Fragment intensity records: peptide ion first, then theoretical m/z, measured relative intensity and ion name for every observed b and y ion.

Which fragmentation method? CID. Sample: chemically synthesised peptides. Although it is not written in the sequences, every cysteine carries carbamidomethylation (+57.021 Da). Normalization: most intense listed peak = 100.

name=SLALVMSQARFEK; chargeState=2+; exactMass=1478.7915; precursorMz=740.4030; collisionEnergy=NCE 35
m/e	I(rel)	label
272.160	21	b3
276.155	2	y2
385.245	17	b4
423.224	12	y3
433.230	1	y7 2+
484.313	11	b5
498.750	3	y8 2+
529.295	3	b10 2+
548.284	11	y9 2+
579.325	12	y4
602.829	2	b11 2+
604.826	25	y10 2+
615.353	4	b6
640.345	46	y11 2+
650.362	20	y5
667.350	2	b12 2+
696.887	3	y12 2+
702.385	3	b7
778.421	15	y6
830.444	3	b8
865.453	54	y7
901.481	4	b9
996.493	100	y8
1057.582	20	b10
1095.562	44	y9
1204.651	12	b11
1208.646	8	y10
1279.683	5	y11
1333.693	24	b12
END

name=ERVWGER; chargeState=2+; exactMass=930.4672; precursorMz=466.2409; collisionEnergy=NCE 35
m/e	I(rel)	label
175.119	64	y1
274.135	1	y4 2+
286.151	8	b2
286.153	8	b4 2+
304.162	7	y2
314.664	1	b5 2+
323.669	2	y5 2+
361.183	14	y3
379.185	2	b6 2+
385.219	4	b3
401.720	100	y6 2+
547.262	16	y4
571.299	5	b4
628.320	10	b5
646.331	22	y5
757.363	53	b6
802.432	6	y6
END

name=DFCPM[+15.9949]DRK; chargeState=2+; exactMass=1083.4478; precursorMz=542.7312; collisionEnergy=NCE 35
m/e	I(rel)	label
263.103	6	b2
283.142	1	y4 2+
303.214	29	y2
331.668	3	y5 2+
411.683	42	y6 2+
418.241	1	y3
423.133	23	b3
485.218	100	y7 2+
520.186	6	b4
565.276	2	y4
662.329	73	y5
667.221	2	b5
782.248	12	b6
822.360	13	y6
938.349	2	b7
969.428	1	y7
END

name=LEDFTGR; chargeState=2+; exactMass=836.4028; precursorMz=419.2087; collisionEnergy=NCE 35
m/e	I(rel)	label
175.119	3	y1
232.140	2	y2
243.134	42	b2
298.145	1	y5 2+
333.188	7	y3
358.161	8	b3
362.667	2	y6 2+
480.257	11	y4
505.229	3	b4
595.283	100	y5
606.277	1	b5
663.298	1	b6
724.326	8	y6
END

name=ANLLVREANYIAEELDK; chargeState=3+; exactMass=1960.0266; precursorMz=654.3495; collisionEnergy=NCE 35
m/e	I(rel)	label
186.087	1	b2
188.116	1	y3 2+
262.140	3	y2
299.171	10	b3
317.158	1	y5 2+
334.216	1	b6 2+
352.677	1	y6 2+
375.224	3	y3
398.737	1	b7 2+
409.219	8	y7 2+
412.255	6	b4
434.256	5	b8 2+
490.750	4	y8 2+
491.277	9	b9 2+
504.266	6	y4
511.324	3	b5
547.772	6	y9 2+
572.809	48	b10 2+
629.351	64	b11 2+
633.309	19	y5
664.870	4	b12 2+
667.425	1	b6
704.346	100	y6
725.862	17	y12 2+
729.391	6	b13 2+
775.396	52	y13 2+
793.912	8	b14 2+
796.468	3	b7
817.430	41	y7
831.938	60	y14 2+
850.454	9	b15 2+
867.505	5	b8
888.481	35	y15 2+
907.968	9	b16 2+
945.502	3	y16 2+
980.494	11	y8
981.548	10	b9
1094.536	7	y9
1144.611	10	b10
1165.573	1	y10
1257.695	1	b11
1294.616	1	y11
1328.732	1	b12
1586.817	1	b14
END

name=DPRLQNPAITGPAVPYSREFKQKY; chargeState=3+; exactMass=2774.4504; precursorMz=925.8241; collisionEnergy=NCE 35
m/e	I(rel)	label
310.176	9	y2
357.203	1	y5 2+
369.188	1	b3
411.217	1	b7 2+
438.235	9	y3
482.272	1	b4
503.277	3	b9 2+
543.291	3	y8 2+
566.330	6	y4
582.312	1	b11 2+
610.331	9	b5
630.838	3	b12 2+
666.357	9	b13 2+
673.349	37	y10 2+
713.398	14	y5
715.891	7	b14 2+
722.883	4	y11 2+
724.374	6	b6
806.928	24	y13 2+
821.426	16	b7
835.438	27	y14 2+
842.441	3	y6
845.949	5	b16 2+
892.464	9	b8
942.504	4	y16 2+
967.516	3	b18 2+
998.542	3	y7
1005.548	8	b9
1026.549	5	y18 2+
1032.037	14	b19 2+
1083.571	2	y19 2+
1085.574	6	y8
1105.571	7	b20 2+
1106.595	5	b10
1147.600	4	y20 2+
1163.617	8	b11
1169.619	21	b21 2+
1204.142	17	y21 2+
1233.648	13	b22 2+
1248.637	4	y9
1260.670	1	b12
1282.193	1	y22 2+
1297.696	1	b23 2+
1330.719	1	y23 2+
1331.707	1	b13
1345.690	100	y10
1430.775	5	b14
1444.758	6	y11
1515.795	1	y12
1527.828	1	b15
1612.848	6	y13
1669.870	3	y14
1690.891	1	b16
1770.917	2	y15
1884.001	1	y16
END